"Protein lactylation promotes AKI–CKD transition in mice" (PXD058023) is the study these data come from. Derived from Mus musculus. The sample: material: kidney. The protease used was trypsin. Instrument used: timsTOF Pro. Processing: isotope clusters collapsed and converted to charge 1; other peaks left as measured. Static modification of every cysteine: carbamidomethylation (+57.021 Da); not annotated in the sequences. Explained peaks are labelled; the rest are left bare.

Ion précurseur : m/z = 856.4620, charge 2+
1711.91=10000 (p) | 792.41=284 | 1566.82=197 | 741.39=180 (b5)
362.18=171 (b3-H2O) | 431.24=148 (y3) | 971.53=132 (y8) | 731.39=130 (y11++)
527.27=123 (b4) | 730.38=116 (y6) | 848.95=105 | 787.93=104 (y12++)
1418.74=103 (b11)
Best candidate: HLEFK(hib)QLALDHFK
Est. probability: 40%
Measured neutral mass: 1710.909 Da